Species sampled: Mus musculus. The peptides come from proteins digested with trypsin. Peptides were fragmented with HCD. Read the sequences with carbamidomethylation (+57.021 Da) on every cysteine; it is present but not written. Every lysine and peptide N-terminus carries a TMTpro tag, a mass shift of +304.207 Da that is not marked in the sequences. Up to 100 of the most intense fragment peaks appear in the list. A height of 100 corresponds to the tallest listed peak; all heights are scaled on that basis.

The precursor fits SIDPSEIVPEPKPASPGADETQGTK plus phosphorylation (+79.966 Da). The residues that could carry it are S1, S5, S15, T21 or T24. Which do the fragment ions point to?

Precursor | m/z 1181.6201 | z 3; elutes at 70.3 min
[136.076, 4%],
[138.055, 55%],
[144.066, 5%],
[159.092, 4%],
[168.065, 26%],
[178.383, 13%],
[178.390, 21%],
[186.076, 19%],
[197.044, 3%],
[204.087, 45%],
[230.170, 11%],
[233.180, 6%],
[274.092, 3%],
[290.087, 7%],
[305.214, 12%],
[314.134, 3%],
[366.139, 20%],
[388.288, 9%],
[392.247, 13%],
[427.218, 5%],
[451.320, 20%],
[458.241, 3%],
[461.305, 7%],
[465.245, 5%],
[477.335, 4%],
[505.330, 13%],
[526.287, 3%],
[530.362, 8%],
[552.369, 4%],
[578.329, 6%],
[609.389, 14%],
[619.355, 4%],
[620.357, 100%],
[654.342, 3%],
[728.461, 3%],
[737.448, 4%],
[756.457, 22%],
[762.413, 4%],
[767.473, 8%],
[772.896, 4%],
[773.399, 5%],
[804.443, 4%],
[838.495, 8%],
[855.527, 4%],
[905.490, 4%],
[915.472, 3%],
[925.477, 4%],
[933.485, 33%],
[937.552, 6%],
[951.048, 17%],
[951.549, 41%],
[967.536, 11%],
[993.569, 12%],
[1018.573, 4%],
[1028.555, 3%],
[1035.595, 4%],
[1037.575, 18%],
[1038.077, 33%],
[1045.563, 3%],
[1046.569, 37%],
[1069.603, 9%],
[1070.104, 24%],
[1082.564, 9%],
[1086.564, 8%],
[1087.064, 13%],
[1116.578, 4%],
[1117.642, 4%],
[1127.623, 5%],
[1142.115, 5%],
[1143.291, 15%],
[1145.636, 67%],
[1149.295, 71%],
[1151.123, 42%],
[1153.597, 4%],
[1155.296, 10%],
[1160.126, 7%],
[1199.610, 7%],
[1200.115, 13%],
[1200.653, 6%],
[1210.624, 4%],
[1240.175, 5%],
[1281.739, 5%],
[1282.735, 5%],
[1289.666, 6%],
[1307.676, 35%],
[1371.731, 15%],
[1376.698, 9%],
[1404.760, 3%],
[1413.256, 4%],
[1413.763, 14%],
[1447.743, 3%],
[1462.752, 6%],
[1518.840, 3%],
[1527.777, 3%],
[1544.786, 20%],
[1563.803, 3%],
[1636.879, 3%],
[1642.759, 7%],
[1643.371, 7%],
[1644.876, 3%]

There is a fit between y(6) at 967.536, y(7) at 1082.564 and y(10) at 1307.676 and S15, and none between y(6) at 967.536, y(7) at 1082.564 and y(10) at 1307.676 and T21. Take y(3) at 609.389, y(6) at 967.536 and y(10) at 1307.676: this evidence fits S15 and not T24. Putting the modification on S15 matches b(6) at 933.485, b(12)++ at 951.048 and b(8) at 1145.636; putting it on S5 does not. Result: site S15, SIDPSEIVPEPKPAS[Phospho]PGADETQGTK.

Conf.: 0.99
Matched peaks: 305.214 whole tag; 314.134 int. PSE; 392.247 b(1); 427.218 int. PSEI; 451.320 y(1); 477.335 a(2); 505.330 b(2); 526.287 int. PSEIV; 530.362 int. PK; 552.369 y(2); 609.389 y(3); 620.357 b(3); 654.342 y(10)++; 737.448 y(4); 756.457 int. PEPK; 772.896 y(13)-H3PO4++; 773.399 y(13)-H3PO4++ isotope; 804.443 b(5); 838.495 y(5); 905.490 a(6); 915.472 b(6)-H2O; 933.485 b(6); 951.048 b(12)++; 967.536 y(6); 1018.573 a(7); 1028.555 b(7)-H2O; 1037.575 y(15)-H3PO4++; 1038.077 y(15)-H3PO4++ isotope; 1046.569 b(7); 1069.603 b(15)-H3PO4++; 1082.564 y(7); 1086.564 y(15)++; 1087.064 y(15)++ isotope; 1117.642 a(8); 1127.623 b(8)-H2O; 1145.636 b(8); 1153.597 y(8); 1199.610 y(17)++; 1200.115 y(17)++ isotope; 1210.624 y(9); 1289.666 y(10)-H2O; 1307.676 y(10); 1371.731 b(10); 1376.698 y(11)-H3PO4; 1413.256 y(22)-H3PO4++; 1447.743 y(12)-H3PO4; 1544.786 y(13)-H3PO4; 1642.759 y(13)